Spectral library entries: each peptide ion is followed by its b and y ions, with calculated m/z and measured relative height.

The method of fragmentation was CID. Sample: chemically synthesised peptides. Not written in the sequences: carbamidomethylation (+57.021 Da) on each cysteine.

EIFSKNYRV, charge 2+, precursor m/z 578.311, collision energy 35
    mz[243.134] = 8 (b2+)
    mz[274.187] = 3 (y2+)
    mz[276.150] = 1 (y4++)
    mz[303.168] = 1 (b5++)
    mz[340.198] = 4 (y5++)
    mz[360.190] = 1 (b6++)
    mz[383.714] = 9 (y6++)
    mz[390.202] = 4 (b3+)
    mz[437.251] = 10 (y3+)
    mz[441.721] = 1 (b7++)
    mz[457.248] = 100 (y7++)
    mz[477.234] = 2 (b4+)
    mz[513.790] = 29 (y8++)
    mz[519.772] = 50 (b8++)
    mz[551.294] = 40 (y4+)
    mz[605.329] = 1 (b5+)
    mz[679.389] = 17 (y5+)
    mz[719.372] = 1 (b6+)
    mz[766.421] = 31 (y6+)
    mz[882.436] = 1 (b7+)
    mz[913.489] = 30 (y7+)
    mz[1038.537] = 1 (b8+)

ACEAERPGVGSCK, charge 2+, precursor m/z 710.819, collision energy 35
    mz[232.075] = 15 (b2+)
    mz[304.147] = 1 (y6++)
    mz[307.143] = 20 (y2+)
    mz[359.153] = 3 (b6++)
    mz[361.118] = 23 (b3+)
    mz[394.175] = 10 (y3+)
    mz[407.679] = 1 (b7++)
    mz[430.724] = 4 (y8++)
    mz[432.155] = 11 (b4+)
    mz[436.190] = 1 (b8++)
    mz[451.197] = 47 (y4+)
    mz[485.724] = 4 (b9++)
    mz[495.245] = 2 (y9++)
    mz[514.235] = 1 (b10++)
    mz[530.764] = 52 (y10++)
    mz[550.265] = 13 (y5+)
    mz[557.751] = 5 (b11++)
    mz[561.197] = 16 (b5+)
    mz[595.285] = 46 (y11++)
    mz[607.287] = 8 (y6+)
    mz[637.766] = 8 (b12++)
    mz[675.300] = 50 (y12++)
    mz[704.340] = 100 (y7+)
    mz[717.298] = 42 (b6+)
    mz[814.351] = 3 (b7+)
    mz[860.441] = 91 (y8+)
    mz[871.373] = 12 (b8+)
    mz[970.441] = 70 (b9+)
    mz[989.483] = 33 (y9+)
    mz[1027.463] = 21 (b10+)
    mz[1060.520] = 45 (y10+)
    mz[1114.495] = 32 (b11+)
    mz[1189.563] = 37 (y11+)
    mz[1274.525] = 22 (b12+)
    mz[1349.594] = 1 (y12+)

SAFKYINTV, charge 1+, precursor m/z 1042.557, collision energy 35
    mz[306.145] = 2 (b3+)
    mz[333.177] = 1 (y3+)
    mz[434.240] = 13 (b4+)
    mz[446.261] = 1 (y4+)
    mz[597.303] = 54 (b5+)
    mz[609.324] = 5 (y5+)
    mz[710.387] = 100 (b6+)
    mz[737.419] = 18 (y6+)
    mz[824.430] = 40 (b7+)
    mz[884.488] = 24 (y7+)
    mz[925.478] = 56 (b8+)
    mz[955.525] = 1 (y8+)

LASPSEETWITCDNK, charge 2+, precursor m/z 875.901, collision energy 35
    mz[261.156] = 2 (y2+)
    mz[272.160] = 1 (b3+)
    mz[369.213] = 1 (b4+)
    mz[376.183] = 3 (y3+)
    mz[456.245] = 1 (b5+)
    mz[519.240] = 1 (y8++)
    mz[536.213] = 10 (y4+)
    mz[585.288] = 2 (b6+)
    mz[637.261] = 38 (y5+)
    mz[648.282] = 1 (y10++)
    mz[691.798] = 1 (y11++)
    mz[714.330] = 3 (b7+)
    mz[740.325] = 100 (y12++)
    mz[750.345] = 19 (y6+)
    mz[783.841] = 79 (y13++)
    mz[815.378] = 3 (b8+)
    mz[819.359] = 2 (y14++)
    mz[936.424] = 16 (y7+)
    mz[1001.457] = 6 (b9+)
    mz[1037.472] = 15 (y8+)
    mz[1114.542] = 12 (b10+)
    mz[1166.515] = 11 (y9+)
    mz[1215.589] = 3 (b11+)
    mz[1295.557] = 4 (y10+)
    mz[1375.620] = 1 (b12+)
    mz[1382.589] = 3 (y11+)
    mz[1479.642] = 10 (y12+)
    mz[1490.647] = 3 (b13+)
    mz[1566.674] = 3 (y13+)
    mz[1604.690] = 1 (b14+)
    mz[1637.711] = 1 (y14+)

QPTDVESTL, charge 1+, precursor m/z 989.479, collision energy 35
    mz[320.182] = 1 (y3+)
    mz[327.166] = 3 (b3+)
    mz[442.193] = 11 (b4+)
    mz[449.224] = 14 (y4+)
    mz[541.262] = 36 (b5+)
    mz[548.293] = 4 (y5+)
    mz[663.320] = 6 (y6+)
    mz[670.304] = 63 (b6+)
    mz[757.336] = 47 (b7+)
    mz[764.367] = 15 (y7+)
    mz[858.384] = 100 (b8+)
    mz[861.420] = 12 (y8+)

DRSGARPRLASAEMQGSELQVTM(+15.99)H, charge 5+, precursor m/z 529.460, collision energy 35
    mz[208.598] = 1 (b4++)
    mz[247.465] = 1 (b7+++)
    mz[299.499] = 1 (b8+++)
    mz[370.694] = 1 (b7++)
    mz[372.689] = 5 (y6++)
    mz[389.883] = 1 (b11+++)
    mz[413.562] = 1 (b12+++)
    mz[437.210] = 3 (y7++)
    mz[448.744] = 1 (b8++)
    mz[456.576] = 3 (b13+++)
    mz[480.726] = 1 (y8++)
    mz[487.226] = 2 (b5+)
    mz[500.256] = 12 (b14+++)
    mz[540.805] = 1 (b10++)
    mz[542.943] = 11 (b15+++)
    mz[633.974] = 100 (b18+++)
    mz[638.787] = 1 (y11++)
    mz[643.327] = 2 (b6+)
    mz[684.361] = 1 (b13++)
    mz[703.308] = 1 (y12++)
    mz[719.690] = 1 (y19+++)
    mz[738.827] = 1 (y13++)
    mz[740.380] = 1 (b7+)
    mz[743.369] = 1 (y20+++)
    mz[744.371] = 8 (y6+)
    mz[747.378] = 2 (b21+++)
    mz[749.881] = 1 (b14++)
    mz[762.376] = 1 (y21+++)
    mz[782.343] = 1 (y14++)
    mz[791.386] = 1 (y22+++)
    mz[830.073] = 1 (b23+++)
    mz[842.421] = 1 (b16++)
    mz[843.420] = 1 (y23+++)
    mz[873.413] = 2 (y7+)
    mz[874.403] = 1 (y16++)
    mz[896.481] = 1 (b8+)
    mz[950.458] = 1 (b18++)
    mz[952.454] = 1 (y17++)
    mz[960.445] = 1 (y8+)
    mz[1007.000] = 1 (b19++)
    mz[1017.467] = 1 (y9+)
    mz[1114.549] = 1 (y20++)
    mz[1120.564] = 1 (b21++)
    mz[1145.526] = 1 (y10+)
    mz[1276.566] = 1 (y11+)

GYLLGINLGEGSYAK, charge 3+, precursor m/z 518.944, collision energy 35
    mz[191.110] = 1 (y3++)
    mz[218.150] = 1 (y2+)
    mz[221.092] = 5 (b2+)
    mz[263.137] = 1 (y5++)
    mz[327.658] = 1 (y6++)
    mz[334.176] = 17 (b3+)
    mz[356.169] = 6 (y7++)
    mz[381.213] = 1 (y3+)
    mz[412.711] = 4 (y8++)
    mz[447.260] = 18 (b4+)
    mz[468.245] = 2 (y4+)
    mz[469.733] = 100 (y9++)
    mz[504.282] = 8 (b5+)
    mz[525.267] = 5 (y5+)
    mz[526.275] = 4 (y10++)
    mz[554.785] = 47 (y11++)
    mz[611.327] = 36 (y12++)
    mz[617.366] = 46 (b6+)
    mz[654.309] = 7 (y6+)
    mz[667.869] = 22 (y13++)
    mz[711.331] = 17 (y7+)
    mz[731.409] = 5 (b7+)
    mz[749.401] = 1 (y14++)
    mz[824.415] = 1 (y8+)
    mz[844.493] = 2 (b8+)
    mz[901.514] = 1 (b9+)
    mz[938.458] = 1 (y9+)
    mz[1108.563] = 1 (y11+)
    mz[1221.647] = 1 (y12+)
    mz[1337.674] = 1 (b13+)

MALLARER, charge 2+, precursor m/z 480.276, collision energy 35
    mz[175.119] = 83 (y1+)
    mz[203.085] = 41 (b2+)
    mz[266.154] = 5 (y4++)
    mz[304.162] = 16 (y2+)
    mz[316.169] = 64 (b3+)
    mz[322.696] = 14 (y5++)
    mz[328.699] = 2 (b6++)
    mz[379.238] = 50 (y6++)
    mz[393.221] = 3 (b7++)
    mz[414.756] = 37 (y7++)
    mz[429.253] = 9 (b4+)
    mz[460.263] = 16 (y3+)
    mz[500.290] = 4 (b5+)
    mz[531.300] = 32 (y4+)
    mz[644.384] = 25 (y5+)
    mz[656.391] = 20 (b6+)
    mz[757.468] = 36 (y6+)
    mz[785.434] = 100 (b7+)
    mz[828.505] = 5 (y7+)

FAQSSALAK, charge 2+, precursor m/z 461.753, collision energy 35
    mz[147.113] = 2 (y1+)
    mz[201.639] = 1 (y4++)
    mz[218.150] = 8 (y2+)
    mz[219.113] = 43 (b2+)
    mz[245.155] = 1 (y5++)
    mz[331.234] = 5 (y3+)
    mz[347.171] = 20 (b3+)
    mz[352.701] = 40 (y7++)
    mz[388.219] = 2 (y8++)
    mz[402.271] = 5 (y4+)
    mz[434.203] = 6 (b4+)
    mz[489.303] = 12 (y5+)
    mz[521.235] = 1 (b5+)
    mz[576.335] = 68 (y6+)
    mz[592.273] = 1 (b6+)
    mz[704.394] = 100 (y7+)
    mz[705.357] = 30 (b7+)
    mz[775.431] = 13 (y8+)
    mz[776.394] = 7 (b8+)

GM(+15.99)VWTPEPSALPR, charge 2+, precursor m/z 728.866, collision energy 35
    mz[205.064] = 1 (b2+)
    mz[272.172] = 7 (y2+)
    mz[304.133] = 6 (b3+)
    mz[385.214] = 5 (y7++)
    mz[385.256] = 5 (y3+)
    mz[433.740] = 1 (y8++)
    mz[456.293] = 1 (y4+)
    mz[484.264] = 1 (y9++)
    mz[490.212] = 15 (b4+)
    mz[543.325] = 1 (y5+)
    mz[577.304] = 2 (y10++)
    mz[591.260] = 50 (b5+)
    mz[626.838] = 6 (y11++)
    mz[640.378] = 17 (y6+)
    mz[688.312] = 3 (b6+)
    mz[700.356] = 3 (y12++)
    mz[769.420] = 2 (y7+)
    mz[817.355] = 8 (b7+)
    mz[866.473] = 100 (y8+)
    mz[914.408] = 1 (b8+)
    mz[967.521] = 38 (y9+)
    mz[1001.440] = 1 (b9+)
    mz[1072.477] = 6 (b10+)
    mz[1153.600] = 18 (y10+)
    mz[1185.561] = 11 (b11+)
    mz[1252.668] = 4 (y11+)
    mz[1282.614] = 1 (b12+)

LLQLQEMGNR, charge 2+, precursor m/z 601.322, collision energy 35
    mz[175.119] = 3 (y1+)
    mz[227.175] = 22 (b2+)
    mz[289.162] = 10 (y2+)
    mz[303.637] = 1 (y5++)
    mz[346.183] = 61 (y3+)
    mz[355.234] = 62 (b3+)
    mz[367.666] = 2 (y6++)
    mz[424.208] = 3 (y7++)
    mz[468.318] = 36 (b4+)
    mz[477.224] = 63 (y4+)
    mz[488.237] = 97 (y8++)
    mz[544.779] = 27 (y9++)
    mz[596.377] = 1 (b5+)
    mz[606.266] = 26 (y5+)
    mz[725.419] = 24 (b6+)
    mz[734.325] = 98 (y6+)
    mz[847.409] = 100 (y7+)
    mz[856.460] = 31 (b7+)
    mz[913.481] = 10 (b8+)
    mz[975.468] = 59 (y8+)
    mz[1027.524] = 8 (b9+)
    mz[1088.552] = 2 (y9+)

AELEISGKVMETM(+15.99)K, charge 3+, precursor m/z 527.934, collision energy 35
    mz[198.102] = 1 (y3++)
    mz[201.087] = 8 (b2+)
    mz[294.148] = 1 (y2+)
    mz[314.171] = 2 (b3+)
    mz[328.143] = 1 (y5++)
    mz[377.677] = 1 (y6++)
    mz[395.196] = 1 (y3+)
    mz[414.727] = 3 (b8++)
    mz[441.725] = 1 (y7++)
    mz[443.214] = 3 (b4+)
    mz[464.261] = 2 (b9++)
    mz[470.236] = 5 (y8++)
    mz[513.752] = 9 (y9++)
    mz[524.238] = 1 (y4+)
    mz[556.298] = 2 (b5+)
    mz[570.294] = 14 (y10++)
    mz[594.302] = 1 (b11++)
    mz[634.815] = 22 (y11++)
    mz[643.330] = 1 (b6+)
    mz[655.279] = 3 (y5+)
    mz[691.357] = 100 (y12++)
    mz[700.351] = 1 (b7+)
    mz[718.344] = 1 (b13++)
    mz[754.347] = 1 (y6+)
    mz[755.878] = 3 (y13++)
    mz[828.446] = 3 (b8+)
    mz[882.442] = 1 (y7+)
    mz[927.515] = 1 (b9+)
    mz[939.464] = 1 (y8+)
    mz[1026.496] = 1 (y9+)
    mz[1058.555] = 1 (b10+)
    mz[1187.598] = 1 (b11+)